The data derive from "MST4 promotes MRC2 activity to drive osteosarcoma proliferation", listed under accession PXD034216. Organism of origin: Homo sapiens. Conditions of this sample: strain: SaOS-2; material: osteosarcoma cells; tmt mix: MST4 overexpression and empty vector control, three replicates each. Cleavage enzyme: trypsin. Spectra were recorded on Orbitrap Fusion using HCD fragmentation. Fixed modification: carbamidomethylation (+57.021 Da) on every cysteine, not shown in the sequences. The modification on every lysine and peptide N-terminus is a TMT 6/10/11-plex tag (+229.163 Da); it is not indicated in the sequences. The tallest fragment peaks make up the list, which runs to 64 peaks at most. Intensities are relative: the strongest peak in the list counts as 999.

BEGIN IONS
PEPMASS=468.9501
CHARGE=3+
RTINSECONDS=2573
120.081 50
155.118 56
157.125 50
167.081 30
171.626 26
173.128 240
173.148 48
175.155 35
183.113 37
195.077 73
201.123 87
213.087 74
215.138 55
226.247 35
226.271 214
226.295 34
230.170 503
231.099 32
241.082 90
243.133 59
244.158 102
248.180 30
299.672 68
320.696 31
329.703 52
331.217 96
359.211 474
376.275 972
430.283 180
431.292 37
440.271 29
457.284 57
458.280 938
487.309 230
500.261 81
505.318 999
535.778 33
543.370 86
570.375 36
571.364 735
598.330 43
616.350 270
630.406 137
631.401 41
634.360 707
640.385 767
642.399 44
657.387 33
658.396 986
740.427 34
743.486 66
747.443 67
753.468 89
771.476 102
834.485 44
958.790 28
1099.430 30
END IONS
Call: EVLSLEEK (prob. 99%)
Mods: only the fixed ones
Formula: C57[13C]8H111N11[15N]2O20
Calculated mass: 1403.8277 Da
Bonds covered: 7 of 7
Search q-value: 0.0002
Observed mass: 1403.828 Da
Order not fixed by the main ion series: none
What each peak is: 505.318 = y2, 658.396 = b4, 376.275 = y1, 458.280 = b2, 640.385 = b4-H2O, 571.364 = b3, 634.360 = y3, 230.170 = intact tag, 359.211 = b1, 616.350 = y3-H2O, 173.128 = internal-LS-CO, 487.309 = y2-H2O, 430.283 = a2, 771.476 = b5, 244.158 = y2-H2O²⁺, 331.217 = a1, 753.468 = b5-H2O, 201.123 = internal-LS, 543.370 = a3, 747.443 = y4, 743.486 = a5, 243.133 = internal-LE, 215.138 = internal-LE-CO, 183.113 = internal-LS-H2O, 440.271 = b2-H2O